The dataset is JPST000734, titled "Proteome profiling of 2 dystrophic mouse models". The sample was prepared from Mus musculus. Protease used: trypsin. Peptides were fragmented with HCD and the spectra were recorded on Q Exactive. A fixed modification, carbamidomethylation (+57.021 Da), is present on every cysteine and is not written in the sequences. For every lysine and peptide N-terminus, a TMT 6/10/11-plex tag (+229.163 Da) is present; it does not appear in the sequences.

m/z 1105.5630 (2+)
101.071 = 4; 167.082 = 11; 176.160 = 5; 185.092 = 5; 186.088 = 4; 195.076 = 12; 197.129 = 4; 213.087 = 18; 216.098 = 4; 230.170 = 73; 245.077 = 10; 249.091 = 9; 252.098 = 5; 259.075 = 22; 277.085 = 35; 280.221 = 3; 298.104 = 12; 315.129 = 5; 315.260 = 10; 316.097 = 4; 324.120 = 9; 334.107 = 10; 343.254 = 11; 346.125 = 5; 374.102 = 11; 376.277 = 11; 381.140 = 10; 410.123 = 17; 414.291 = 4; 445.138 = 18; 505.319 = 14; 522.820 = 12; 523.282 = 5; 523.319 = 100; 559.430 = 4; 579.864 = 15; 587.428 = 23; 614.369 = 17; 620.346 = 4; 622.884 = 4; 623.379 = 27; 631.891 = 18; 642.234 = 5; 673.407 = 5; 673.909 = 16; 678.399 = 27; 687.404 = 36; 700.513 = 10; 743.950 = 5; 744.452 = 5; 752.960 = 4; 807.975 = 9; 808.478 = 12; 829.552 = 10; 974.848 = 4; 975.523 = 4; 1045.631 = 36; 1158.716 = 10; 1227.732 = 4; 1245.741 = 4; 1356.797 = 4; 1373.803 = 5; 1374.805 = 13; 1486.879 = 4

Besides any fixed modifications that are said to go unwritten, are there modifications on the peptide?
Yes, this peptide has oxidation on M13.

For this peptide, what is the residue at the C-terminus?
Aspartate (D)

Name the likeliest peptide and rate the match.
KLETDISQIQGEM(ox)ED
Confidence in the match: 99%

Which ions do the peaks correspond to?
{"y3": 410.123, "b1": 587.428, "b2": 700.513, "b3": 829.552, "b5": 1045.631, "b6": 1158.716, "b7": 1245.741, "b7(2+)": 623.379, "b8": 1373.803, "b8(2+)": 687.404, "b9": 1486.879, "b9(2+)": 743.950, "b10(2+)": 807.975, "y2-H2O": 245.077, "y3-CH4SO": 346.125, "b7-H2O": 1227.732, "b7-H2O(2+)": 614.369, "b8-H2O(2+)": 678.399, "a1": 559.430, "internal QGE": 315.129, "internal GEM(ox)-H2O": 316.097, "internal GEM(ox)": 334.107, "immonium Q": 101.071, "whole tag": 230.170, "b9(2+) 13C": 744.452, "b10(2+) 13C": 808.478}

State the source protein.
Myosin-2 (Myh2, G3UW82), residues 1736 to 1750; number of other genes with the same peptide: 2.

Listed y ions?
y3.

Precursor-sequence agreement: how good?
The calculated m/z comes out at 1105.5668, for an error of -3.4 ppm.

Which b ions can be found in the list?
b1, b2, b3, b5, b6, b7, b8, b9 and b10.